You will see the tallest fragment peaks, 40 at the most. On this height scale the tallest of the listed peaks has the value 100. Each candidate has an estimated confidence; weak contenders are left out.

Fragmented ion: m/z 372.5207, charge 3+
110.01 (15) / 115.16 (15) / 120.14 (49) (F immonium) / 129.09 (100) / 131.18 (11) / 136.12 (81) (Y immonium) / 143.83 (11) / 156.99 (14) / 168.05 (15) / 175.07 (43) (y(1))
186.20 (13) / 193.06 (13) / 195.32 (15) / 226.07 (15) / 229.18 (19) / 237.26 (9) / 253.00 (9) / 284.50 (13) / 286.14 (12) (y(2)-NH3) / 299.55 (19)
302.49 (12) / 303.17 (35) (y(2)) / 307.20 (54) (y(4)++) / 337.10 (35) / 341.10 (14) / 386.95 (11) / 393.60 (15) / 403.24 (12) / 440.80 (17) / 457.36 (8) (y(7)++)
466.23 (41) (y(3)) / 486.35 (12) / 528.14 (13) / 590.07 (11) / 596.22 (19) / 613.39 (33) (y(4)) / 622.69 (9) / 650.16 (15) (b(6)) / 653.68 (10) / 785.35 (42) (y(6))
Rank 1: SDKGDFYKR (secure)
Modified residues: none
Formula: C49H74N14O16
Monoisotopic mass: 1114.5407 Da
Precursor mass error: -0.4 ppm
Explained intensity: 46%
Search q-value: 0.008
Measured neutral mass: 1114.540 Da
Stretches of unproven order: S1-D2, G4-D5

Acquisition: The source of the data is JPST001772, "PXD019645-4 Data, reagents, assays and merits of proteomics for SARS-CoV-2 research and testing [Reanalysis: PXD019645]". Digestion was done with trypsin. Source instrument: Orbitrap Fusion Lumos. Fragment masses are of low resolution, good to about 0.5 m/z.